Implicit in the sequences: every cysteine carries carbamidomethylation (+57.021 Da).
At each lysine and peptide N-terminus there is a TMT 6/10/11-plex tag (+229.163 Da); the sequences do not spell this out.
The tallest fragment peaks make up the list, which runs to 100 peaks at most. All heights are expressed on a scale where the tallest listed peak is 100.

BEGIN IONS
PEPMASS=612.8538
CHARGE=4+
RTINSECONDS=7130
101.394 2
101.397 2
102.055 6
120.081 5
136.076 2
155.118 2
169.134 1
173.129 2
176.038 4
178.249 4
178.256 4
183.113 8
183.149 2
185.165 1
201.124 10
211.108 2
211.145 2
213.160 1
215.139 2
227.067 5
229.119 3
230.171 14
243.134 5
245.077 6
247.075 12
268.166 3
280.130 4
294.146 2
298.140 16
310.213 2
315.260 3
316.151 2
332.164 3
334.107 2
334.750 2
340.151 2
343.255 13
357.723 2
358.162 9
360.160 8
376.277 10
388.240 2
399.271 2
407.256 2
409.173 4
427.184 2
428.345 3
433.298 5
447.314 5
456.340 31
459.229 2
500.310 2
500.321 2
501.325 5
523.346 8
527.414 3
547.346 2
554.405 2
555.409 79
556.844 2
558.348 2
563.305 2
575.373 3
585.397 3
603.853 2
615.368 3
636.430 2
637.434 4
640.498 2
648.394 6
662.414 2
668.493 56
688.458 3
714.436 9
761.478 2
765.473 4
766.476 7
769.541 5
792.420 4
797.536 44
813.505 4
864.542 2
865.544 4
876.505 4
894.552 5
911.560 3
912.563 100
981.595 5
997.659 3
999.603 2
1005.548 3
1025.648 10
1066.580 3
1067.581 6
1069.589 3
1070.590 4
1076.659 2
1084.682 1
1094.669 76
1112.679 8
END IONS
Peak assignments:
m/z 102.055: imm. E
m/z 120.081: imm. F
m/z 230.171: whole tag
m/z 376.277: y1+
m/z 388.240: b2+
m/z 447.314: y2+
m/z 501.325: b3+
m/z 558.348: y3-NH3+
m/z 575.373: y3+
m/z 648.394: b4+
m/z 688.458: y4+
m/z 761.478: b5+
m/z 876.505: b6+
m/z 997.659: y7+
m/z 1005.548: b7+
Candidate: GTIFLDEIGEM(ox)PLVLQAK, probability 0.90
Modifications: oxidation on M11; Elemental formula: C106[13C]8H188N22[15N]2O32S; Precursor mass error: +4.5 ppm; Share of listed intensity explained: 9%; Backbone bonds with an ion: 11 of 17; From protein: PAS modulated sigma54 specific transcriptional regulator, Fis family (Dhaf_0604, B8FV24); Protein positions: 249-266; Protein's organism: Desulfitobacterium hafniense; Neutral mass: 2447.386 Da; Stretches of unproven order: G1-T2, I8-M11, P12-V14

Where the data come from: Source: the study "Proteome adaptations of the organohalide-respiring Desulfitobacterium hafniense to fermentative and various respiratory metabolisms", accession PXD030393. The sample analysed here came from Desulfitobacterium hafniense DCB-2. Sample details: strain: DCB-2; material: cells; extract: OFF-Gel peptide fraction; fraction: 01. Enzyme: trypsin. Data were collected with HCD fragmentation on Orbitrap Fusion Lumos.